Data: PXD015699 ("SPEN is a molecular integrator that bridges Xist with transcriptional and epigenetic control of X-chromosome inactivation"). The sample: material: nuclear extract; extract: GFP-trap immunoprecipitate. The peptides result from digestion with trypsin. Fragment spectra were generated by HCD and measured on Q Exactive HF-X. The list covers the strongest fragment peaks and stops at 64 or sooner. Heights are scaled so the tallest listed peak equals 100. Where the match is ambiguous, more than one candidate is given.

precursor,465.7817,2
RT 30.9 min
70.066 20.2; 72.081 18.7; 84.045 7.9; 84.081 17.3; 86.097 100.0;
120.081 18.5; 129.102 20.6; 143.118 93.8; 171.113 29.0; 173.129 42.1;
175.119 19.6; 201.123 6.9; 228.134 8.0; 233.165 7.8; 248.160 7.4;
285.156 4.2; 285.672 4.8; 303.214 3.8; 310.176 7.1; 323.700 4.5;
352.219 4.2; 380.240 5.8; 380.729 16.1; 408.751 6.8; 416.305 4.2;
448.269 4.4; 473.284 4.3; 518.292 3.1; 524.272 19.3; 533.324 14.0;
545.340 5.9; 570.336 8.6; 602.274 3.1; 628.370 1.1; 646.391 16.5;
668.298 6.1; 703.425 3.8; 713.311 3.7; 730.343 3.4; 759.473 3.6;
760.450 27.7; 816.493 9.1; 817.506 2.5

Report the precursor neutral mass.
929.549 Da = 2 × (m/z − 1.00728).

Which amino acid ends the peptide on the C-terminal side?
That is arginine (R).

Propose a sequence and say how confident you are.
GLGGIMVKR
ID confidence: 0.99
Other possibilities: none in contention

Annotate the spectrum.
[(86.10, "Imm-L/I"), (143.12, "a2"), (171.11, "b2"), (760.45, "y7"), (175.12, "y1"), (72.08, "Imm-V"), (84.08, "Imm-K-NH3"), (380.73, "y7^2+"), (533.32, "y4"), (228.13, "b3"), (285.16, "b4"), (352.22, "y6^2+"), (303.21, "y2"), (703.43, "y6")]
Likely interfering peptide: LGLTEIRK (2+, m/z 465.29): y4 545.34, y5 646.39, y6 759.47, y7 816.49